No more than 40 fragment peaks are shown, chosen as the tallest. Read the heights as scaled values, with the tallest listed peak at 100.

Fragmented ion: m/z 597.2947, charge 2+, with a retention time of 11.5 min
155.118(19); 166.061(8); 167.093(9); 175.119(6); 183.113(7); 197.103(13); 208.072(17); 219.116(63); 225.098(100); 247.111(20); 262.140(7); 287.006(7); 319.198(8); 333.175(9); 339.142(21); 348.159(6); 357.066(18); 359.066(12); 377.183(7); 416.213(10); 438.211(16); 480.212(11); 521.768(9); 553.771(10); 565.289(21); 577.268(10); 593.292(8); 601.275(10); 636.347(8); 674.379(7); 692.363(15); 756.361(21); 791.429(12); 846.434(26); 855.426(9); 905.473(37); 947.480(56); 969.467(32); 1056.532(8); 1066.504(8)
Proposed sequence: M[Oxidation]VTGDNLQTAK
Certainty: fairly high, 90%
Theoretical neutral mass: 1192.5758 Da; Mass error: -0.8 ppm; Backbone bonds with an ion: 4 of 10; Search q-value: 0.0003; Neutral mass: 1192.575 Da
Peak labels:
155.118(19) (?); 166.061(8) (?); 167.093(9) (?); 175.119(6) (?); 183.113(7) (b2-CH4SO); 197.103(13) (?); 208.072(17) (?); 219.116(63) (a2); 225.098(100) (?); 247.111(20) (b2); 262.140(7) (?); 287.006(7) (?); 319.198(8) (y3); 333.175(9) (?); 339.142(21) (?); 348.159(6) (b3); 357.066(18) (?); 359.066(12) (?); 377.183(7) (?); 416.213(10) (?); 438.211(16) (?); 480.212(11) (?); 521.768(9) (?); 553.771(10) (?); 565.289(21) (?); 577.268(10) (?); 593.292(8) (?); 601.275(10) (?); 636.347(8) (?); 674.379(7) (y6); 692.363(15) (?); 756.361(21) (?); 791.429(12) (?); 846.434(26) (y8); 855.426(9) (?); 905.473(37) (?); 947.480(56) (y9); 969.467(32) (?); 1056.532(8) (?); 1066.504(8) (?)

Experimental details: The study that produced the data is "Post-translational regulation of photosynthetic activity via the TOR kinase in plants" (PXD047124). Organism(s): Nicotiana benthamiana. Sample details: material: leaf; treatment: biotin labelling; extract: streptavidin enrichment of biotinylated proteins. Proteolysis: trypsin. Fragmentation was carried out by HCD, with Q Exactive as the instrument.